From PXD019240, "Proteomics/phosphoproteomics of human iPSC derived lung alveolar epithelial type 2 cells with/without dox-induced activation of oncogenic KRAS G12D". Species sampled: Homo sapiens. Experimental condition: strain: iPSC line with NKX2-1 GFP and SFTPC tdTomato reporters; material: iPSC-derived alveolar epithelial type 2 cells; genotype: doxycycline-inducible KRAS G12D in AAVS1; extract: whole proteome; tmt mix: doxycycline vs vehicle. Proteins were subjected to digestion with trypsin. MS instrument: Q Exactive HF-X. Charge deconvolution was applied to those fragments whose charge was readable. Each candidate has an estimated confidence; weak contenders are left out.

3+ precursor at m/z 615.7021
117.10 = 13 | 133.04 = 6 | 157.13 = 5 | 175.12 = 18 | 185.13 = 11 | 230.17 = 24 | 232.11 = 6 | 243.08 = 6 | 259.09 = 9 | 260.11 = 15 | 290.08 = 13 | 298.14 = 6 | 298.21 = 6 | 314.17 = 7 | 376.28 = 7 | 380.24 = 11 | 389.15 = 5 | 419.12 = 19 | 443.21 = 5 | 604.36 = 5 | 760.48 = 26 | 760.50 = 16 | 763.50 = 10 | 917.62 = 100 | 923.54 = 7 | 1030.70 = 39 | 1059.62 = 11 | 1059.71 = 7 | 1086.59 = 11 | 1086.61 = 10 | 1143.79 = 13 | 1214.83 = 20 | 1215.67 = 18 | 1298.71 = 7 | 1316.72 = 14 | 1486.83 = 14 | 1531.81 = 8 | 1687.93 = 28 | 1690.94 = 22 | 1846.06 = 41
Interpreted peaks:
376.28,y1
917.62,y4
1030.70,y5
1143.79,y6
1214.83,y7
260.11,b2
389.15,b3
232.11,a2
298.21,IAI internal
314.17,EIA internal
419.12,C(cam)EE internal
443.21,EEIA internal
133.04,immonium C(cam)
230.17,whole tag
Likeliest peptide: VC(cam)EEIAIIPSK(tmt)K(tmt) (99%)
Modifications: carbamidomethylation on C2, a TMT 6/10/11-plex tag on K11 and a TMT 6/10/11-plex tag on K12; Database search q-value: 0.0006; Source protein: Small ribosomal subunit protein eS17 (RPS17, P08708); Species: Homo sapiens